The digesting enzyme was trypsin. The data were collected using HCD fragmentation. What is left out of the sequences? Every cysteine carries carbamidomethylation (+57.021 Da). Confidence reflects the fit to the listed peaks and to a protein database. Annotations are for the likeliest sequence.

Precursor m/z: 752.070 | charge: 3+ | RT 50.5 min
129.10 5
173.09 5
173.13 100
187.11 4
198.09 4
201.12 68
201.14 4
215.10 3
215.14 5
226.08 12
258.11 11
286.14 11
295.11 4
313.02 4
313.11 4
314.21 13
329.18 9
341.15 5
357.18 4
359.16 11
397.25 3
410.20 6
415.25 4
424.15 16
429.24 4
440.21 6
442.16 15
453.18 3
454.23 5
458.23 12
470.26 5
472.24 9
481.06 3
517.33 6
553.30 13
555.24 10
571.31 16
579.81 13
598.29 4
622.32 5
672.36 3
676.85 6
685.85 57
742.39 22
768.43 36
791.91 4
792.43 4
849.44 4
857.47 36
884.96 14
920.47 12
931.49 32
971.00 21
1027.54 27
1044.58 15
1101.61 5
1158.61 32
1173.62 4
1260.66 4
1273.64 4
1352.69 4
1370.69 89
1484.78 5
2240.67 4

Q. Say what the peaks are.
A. 129.10 -> y1-H2O | 173.09 -> internal TA | 173.13 -> a2 | 187.11 -> internal DV-CO | 201.12 -> b2 | 215.10 -> internal DV | 215.14 -> internal LT | 258.11 -> internal AAD | 286.14 -> internal ADV | 314.21 -> b3 | 341.15 -> internal PQD | 357.18 -> internal AADV | 359.16 -> internal TAAD | 397.25 -> b4-H2O | 415.25 -> b4 | 429.24 -> y7²⁺ | 517.33 -> y4 | 579.81 -> y10²⁺ | 672.36 -> b7 | 676.85 -> y12-H2O²⁺ | 685.85 -> y12²⁺ | 742.39 -> y13²⁺ | 849.44 -> y15²⁺ | 857.47 -> y7 | 884.96 -> y16²⁺ | 920.47 -> y17²⁺ | 971.00 -> y18²⁺ | 1027.54 -> y19²⁺ | 1101.61 -> y9 | 1158.61 -> y10 | 1273.64 -> y11 | 1352.69 -> y12-H2O | 1370.69 -> y12

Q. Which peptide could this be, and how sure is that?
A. TVLTAADVLPDGPFPQDEKLK - high

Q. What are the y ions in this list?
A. y4, y7, y9, y10, y11, y12, y13, y15, y16, y17, y18 and y19.

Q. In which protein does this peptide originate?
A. Coiled-coil domain-containing protein 134 (CCDC134, Q9H6E4), residues 82 to 102.